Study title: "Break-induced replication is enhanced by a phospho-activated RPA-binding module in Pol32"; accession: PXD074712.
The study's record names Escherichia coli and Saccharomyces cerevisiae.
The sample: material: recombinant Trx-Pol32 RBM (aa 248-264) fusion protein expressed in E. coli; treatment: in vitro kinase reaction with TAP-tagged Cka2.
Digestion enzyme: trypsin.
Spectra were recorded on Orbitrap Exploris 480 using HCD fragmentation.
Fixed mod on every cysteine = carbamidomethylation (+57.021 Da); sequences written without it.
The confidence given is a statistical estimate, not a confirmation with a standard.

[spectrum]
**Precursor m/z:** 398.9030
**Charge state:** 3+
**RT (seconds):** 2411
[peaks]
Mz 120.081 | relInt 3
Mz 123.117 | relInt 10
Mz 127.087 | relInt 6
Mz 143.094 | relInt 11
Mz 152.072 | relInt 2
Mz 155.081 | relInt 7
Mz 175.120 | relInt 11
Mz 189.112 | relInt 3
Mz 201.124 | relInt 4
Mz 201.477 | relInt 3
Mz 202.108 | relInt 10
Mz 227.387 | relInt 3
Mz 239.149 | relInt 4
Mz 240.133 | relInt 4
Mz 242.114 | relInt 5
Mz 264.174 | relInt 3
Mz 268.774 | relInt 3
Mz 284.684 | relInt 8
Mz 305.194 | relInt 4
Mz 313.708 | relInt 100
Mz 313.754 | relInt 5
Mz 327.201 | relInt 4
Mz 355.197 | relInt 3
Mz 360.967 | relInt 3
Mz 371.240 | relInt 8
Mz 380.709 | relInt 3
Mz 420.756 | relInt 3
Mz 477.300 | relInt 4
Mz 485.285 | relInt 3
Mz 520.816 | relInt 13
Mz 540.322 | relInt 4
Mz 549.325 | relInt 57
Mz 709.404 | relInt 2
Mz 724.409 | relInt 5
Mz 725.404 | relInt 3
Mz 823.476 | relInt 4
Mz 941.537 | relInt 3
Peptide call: PGSLVDVRPVR (99%)
Mods: none; Calculated mass: 1193.6881 Da; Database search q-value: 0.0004; Measured neutral mass: 1193.687 Da; Residues whose order the peaks leave open: V5-D6, P9-V10
Explained peaks: a(2) at 127.087; b(2) at 155.081; y(1) at 175.120; int(SL) at 201.124; b(3) at 242.114; y(4)++ at 264.174; y(5)-NH3++ at 305.194; y(5)++ at 313.708; a(4) at 327.201; b(4) at 355.197; y(3) at 371.240; y(7)++ at 420.756; y(8)++ at 477.300; y(9)++ at 520.816; y(10)-H2O++ at 540.322; y(10)++ at 549.325; y(6)-NH3 at 724.409; y(7)-NH3 at 823.476